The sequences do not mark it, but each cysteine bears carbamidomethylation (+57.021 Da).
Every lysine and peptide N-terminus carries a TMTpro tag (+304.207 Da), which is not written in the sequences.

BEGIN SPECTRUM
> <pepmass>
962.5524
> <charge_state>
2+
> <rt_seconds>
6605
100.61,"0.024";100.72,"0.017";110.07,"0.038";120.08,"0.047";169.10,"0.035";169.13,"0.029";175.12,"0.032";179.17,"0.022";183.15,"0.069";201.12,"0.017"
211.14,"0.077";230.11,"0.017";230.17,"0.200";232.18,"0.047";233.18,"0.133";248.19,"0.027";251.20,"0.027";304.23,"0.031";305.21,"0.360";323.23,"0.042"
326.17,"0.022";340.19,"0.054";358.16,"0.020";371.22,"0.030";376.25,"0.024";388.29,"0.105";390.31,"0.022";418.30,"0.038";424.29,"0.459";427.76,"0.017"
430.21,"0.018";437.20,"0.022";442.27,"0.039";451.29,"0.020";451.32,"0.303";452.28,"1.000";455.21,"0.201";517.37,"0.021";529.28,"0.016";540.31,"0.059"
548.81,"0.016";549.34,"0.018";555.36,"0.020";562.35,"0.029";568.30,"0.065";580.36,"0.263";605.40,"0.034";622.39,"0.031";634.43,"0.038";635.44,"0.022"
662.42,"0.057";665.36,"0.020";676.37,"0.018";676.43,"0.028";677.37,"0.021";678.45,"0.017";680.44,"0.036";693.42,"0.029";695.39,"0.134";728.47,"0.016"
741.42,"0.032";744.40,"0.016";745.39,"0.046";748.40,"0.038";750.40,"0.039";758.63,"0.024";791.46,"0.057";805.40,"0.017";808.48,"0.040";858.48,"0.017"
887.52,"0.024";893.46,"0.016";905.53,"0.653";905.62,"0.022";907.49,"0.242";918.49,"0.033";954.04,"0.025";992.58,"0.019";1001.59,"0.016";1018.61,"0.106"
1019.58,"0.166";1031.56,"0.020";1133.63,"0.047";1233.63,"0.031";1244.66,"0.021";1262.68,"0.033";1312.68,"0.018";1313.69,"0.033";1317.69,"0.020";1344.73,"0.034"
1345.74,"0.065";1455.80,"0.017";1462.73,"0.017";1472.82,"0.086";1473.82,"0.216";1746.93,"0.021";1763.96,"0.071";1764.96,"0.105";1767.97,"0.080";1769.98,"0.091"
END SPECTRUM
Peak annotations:
| m/z | ion |
|---|---|
| 451.32 | y1 +K |
| 580.36 | y2 +E |
| 695.39 | y3 +D |
| 808.48 | y4 +L |
| 905.53 | y5 +P |
| 1018.61 | y6 +I |
| 1133.63 | y7 +D |
| 1262.68 | y8 +E |
| 1472.82 | y10 +PL |
| 452.28 | b1 +F |
| 549.34 | b2 +P |
| 662.42 | b3 +L |
| 791.46 | b4 +E |
| 1019.58 | b6 +DI |
| 1344.73 | b9 +PLD |
| 562.35 | y2-H2O |
| 677.37 | y3-H2O |
| 887.52 | y5-H2O |
| 1001.59 | y6-NH3 |
| 1455.80 | y10-NH3 |
| 424.29 | a1 |
| 634.43 | a3 |
| 954.04 | parent-NH3++ |
| 183.15 | int(PL-CO) |
| 211.14 | int(PL) |
| 326.17 | int(DIP) |
| 340.19 | int(PLE) |
| 358.16 | int(LED) |
| 455.21 | int(PLED) |
| 568.30 | int(PLEDI) |
| 120.08 | imm(F) |
| 305.21 | cleaved tag |
Sequence: FPLEDIPLDEK
ID confidence: high, 99%
Mods: only the fixed ones
Formula: C77[13C]14H144N14[15N]4O26
Precursor error: +2.7 ppm
Bond coverage: 10 of 10
Neutral mass: 1923.090 Da

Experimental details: Recorded for this sample: organism: Homo sapiens; influenza A virus; strain: A549; material: cells; fraction: F14. Protease used: trypsin. Dissociation method: HCD.